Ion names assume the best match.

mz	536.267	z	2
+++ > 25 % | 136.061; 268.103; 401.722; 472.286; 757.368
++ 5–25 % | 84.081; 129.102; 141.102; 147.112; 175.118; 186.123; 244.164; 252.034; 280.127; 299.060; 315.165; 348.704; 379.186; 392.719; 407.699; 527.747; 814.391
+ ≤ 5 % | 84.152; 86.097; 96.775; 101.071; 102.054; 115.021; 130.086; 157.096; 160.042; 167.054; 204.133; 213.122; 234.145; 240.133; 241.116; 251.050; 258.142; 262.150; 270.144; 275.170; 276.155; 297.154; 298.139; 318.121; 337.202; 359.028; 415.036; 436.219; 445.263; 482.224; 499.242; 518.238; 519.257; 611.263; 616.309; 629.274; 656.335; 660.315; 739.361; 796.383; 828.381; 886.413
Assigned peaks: y1 +K at 147.112, y2 +E at 276.155, y6 at 660.315, y7 +P at 757.368, y7(2+) at 379.186, y8 +E at 886.413, b2 +K(cam)E at 315.165, b7 at 796.383, y1-H2O at 129.102, y1-NH3 at 130.086, y2-H2O at 258.142, y7-H2O at 739.361, b2-H2O at 297.154, b2-NH3 at 298.139, p-NH3(2+) at 527.747, immonium K-NH3 at 84.081, immonium E at 102.054
Proposed peptides:
1. K(cam)EPPASEEK [0.80]
2. (cam)-KEPPASEEK [0.10]
Neutral mass: 1070.519 Da

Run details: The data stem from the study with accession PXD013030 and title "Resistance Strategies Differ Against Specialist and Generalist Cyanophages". Conditions of this sample: organism: Synechococcus; treatment: cyanophage infection. Proteins were digested with trypsin. How were the spectra acquired? On Q Exactive, using HCD.